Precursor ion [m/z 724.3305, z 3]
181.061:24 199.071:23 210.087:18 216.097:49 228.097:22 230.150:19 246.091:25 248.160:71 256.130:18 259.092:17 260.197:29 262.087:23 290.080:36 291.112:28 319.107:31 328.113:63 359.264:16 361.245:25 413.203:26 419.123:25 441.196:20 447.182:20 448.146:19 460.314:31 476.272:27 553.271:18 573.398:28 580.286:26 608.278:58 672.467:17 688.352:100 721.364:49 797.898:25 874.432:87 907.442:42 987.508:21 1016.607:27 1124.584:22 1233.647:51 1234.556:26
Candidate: (+57.02)-TC(+57.02)EEPASSGAHIWPDDITK
Est. probability: 0.60
Competing matches: TC(+57.02)E(+57.02)EPASSGAHIWPDDITK (0.10); something unlisted (0.30)
Explained peaks (first sequence): 688.35 -> y(6), 874.43 -> y(7), 248.16 -> y(2), 328.11 -> int PDD, 216.10 -> int SGA, 319.11 -> b(2), 291.11 -> a(2), 476.27 -> y(4), 797.90 -> y(15)++, 361.25 -> y(3), 419.12 -> int C(+57.02)EE, 1124.58 -> y(9), 987.51 -> y(8), 441.20 -> int PDDI, 448.15 -> b(3), 230.15 -> y(2)-H2O, 256.13 -> int PAS

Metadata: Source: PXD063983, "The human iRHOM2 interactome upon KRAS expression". The sample is from Homo sapiens. Experimental condition: material: cells (anti-HA immunoprecipitate); genotype: HA-iRhom2 wild type; treatment: KRAS G12V expression; medium: DMEM high glucose with 10% FBS; extract: anti-HA pull-down, on-bead tryptic digest. Protease used: trypsin. The fragmentation method was HCD, and the measurements were made on Q Exactive.